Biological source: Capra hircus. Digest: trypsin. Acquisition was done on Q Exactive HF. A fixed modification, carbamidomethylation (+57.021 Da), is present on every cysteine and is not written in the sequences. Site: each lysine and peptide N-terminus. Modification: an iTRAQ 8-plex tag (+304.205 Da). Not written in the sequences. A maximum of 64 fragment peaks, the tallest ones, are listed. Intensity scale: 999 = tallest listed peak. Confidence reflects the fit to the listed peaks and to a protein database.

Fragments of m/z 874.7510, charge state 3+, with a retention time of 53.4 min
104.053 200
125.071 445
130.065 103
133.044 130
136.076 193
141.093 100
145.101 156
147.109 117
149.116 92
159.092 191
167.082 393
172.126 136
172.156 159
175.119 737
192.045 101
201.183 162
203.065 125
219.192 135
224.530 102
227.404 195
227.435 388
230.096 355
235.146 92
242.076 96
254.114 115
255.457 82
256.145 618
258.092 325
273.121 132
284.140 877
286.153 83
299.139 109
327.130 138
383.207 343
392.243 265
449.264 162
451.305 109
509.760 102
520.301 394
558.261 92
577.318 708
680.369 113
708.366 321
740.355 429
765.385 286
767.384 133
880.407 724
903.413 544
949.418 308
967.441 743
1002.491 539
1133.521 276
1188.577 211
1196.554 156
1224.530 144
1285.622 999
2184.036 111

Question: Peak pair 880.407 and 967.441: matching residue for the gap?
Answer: The distance between the peaks is 87.034, which fits the residue mass of serine (S), 87.032.

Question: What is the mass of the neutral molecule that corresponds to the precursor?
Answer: 2621.231 Da = 3 × (m/z − 1.00728).

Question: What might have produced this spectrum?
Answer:
* SGAGMGDSPCIPWVYYSTVDR (confidence 0.90)

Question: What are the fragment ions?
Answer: 1285.622: y(10), 284.140: PW internal, 967.441: b(8), 175.119: y(1), 880.407: b(7), 577.318: b(4), 256.145: PW-28 internal, 903.413: y(7), 1002.491: y(8), 740.355: y(6), 520.301: b(3), 230.096: PC-28 internal, 383.207: PWV internal, 258.092: PC internal, 708.366: b(5), 949.418: b(8)-18, 765.385: b(6), 392.243: b(1), 1188.577: y(9), 104.053: imm(M), 136.076: imm(Y), 159.092: imm(W), 449.264: b(2), 1224.530: b(10), 327.130: YY internal, 273.121: y(2)-17, 133.044: imm(C(cam)), 203.065: DS internal, 680.369: a(5), 299.139: YY-28 internal, 286.153: WV internal

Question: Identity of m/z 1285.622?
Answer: The peak at m/z 1285.622 belongs to y(10), i.e. the last 10 residues (PWVYYSTVDR), charge 1+.

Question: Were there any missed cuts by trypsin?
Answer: Missed sites: 0.

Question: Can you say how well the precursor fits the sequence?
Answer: Expected m/z 874.7472; deviation +4.4 ppm.

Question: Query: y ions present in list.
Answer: y1, y6, y7, y8, y9 and y10.